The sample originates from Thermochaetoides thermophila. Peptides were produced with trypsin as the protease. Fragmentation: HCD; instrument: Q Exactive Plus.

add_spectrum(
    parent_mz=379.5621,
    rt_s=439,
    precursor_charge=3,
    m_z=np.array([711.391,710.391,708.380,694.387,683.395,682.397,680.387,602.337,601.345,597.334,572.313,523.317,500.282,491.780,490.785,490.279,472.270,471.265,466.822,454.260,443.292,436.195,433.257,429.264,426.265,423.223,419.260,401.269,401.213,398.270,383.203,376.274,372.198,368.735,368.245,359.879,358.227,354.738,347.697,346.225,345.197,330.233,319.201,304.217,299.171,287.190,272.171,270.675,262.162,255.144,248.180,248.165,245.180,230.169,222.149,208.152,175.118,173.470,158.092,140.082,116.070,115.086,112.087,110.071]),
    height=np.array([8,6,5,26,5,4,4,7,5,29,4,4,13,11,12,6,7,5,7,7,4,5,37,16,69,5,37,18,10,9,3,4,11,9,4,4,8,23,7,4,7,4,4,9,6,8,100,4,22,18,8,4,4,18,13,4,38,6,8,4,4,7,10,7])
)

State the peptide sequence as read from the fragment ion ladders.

The 3+ precursor at m/z 379.5621 corresponds to a neutral mass of 1135.664 Da.

y series, C-terminal residue first, counted from water plus a proton (19.018):
y1 175.118: +156.100 = R
y2 272.171: +97.053 = P
y3 401.213: +129.042 = E
y4 500.282: +99.069 = V
y5 597.334: +97.052 = P
y6 694.387: +97.053 = P
Going from the last y ion to the whole peptide (MH+): 442.28 = a mass that would fit G + R, or N + V, after taking off the terminal +229.16

b ions read from the N-terminal end; the starting point is a proton (1.007):
b1 287.190: +286.183 = G with the terminal +229.16
b2 443.292: +156.102 = R

The matched sequence, [TMT6plex]-GRPPVEPR, has a theoretical mass of 1135.666 Da.

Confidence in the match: confident
Marked peaks:
- 175.118: y1
- 272.171: y2
- 401.213: y3
- 500.282: y4
- 597.334: y5
- 299.171: y5^2+
- 694.387: y6
- 347.697: y6^2+
- 287.190: b1
- 443.292: b2
- 222.149: b2^2+
- 270.675: b3^2+
- 319.201: b4^2+
- 368.735: b5^2+
- 433.257: b6^2+
- 158.092: y1-NH3
- 255.144: y2-NH3
- 383.203: y3-H2O
- 426.265: b2-NH3
- 523.317: b3-NH3
- 262.162: b3-NH3^2+
- 423.223: internal PPVE
- 112.087: imm R-NH3
- 230.169: cleaved tag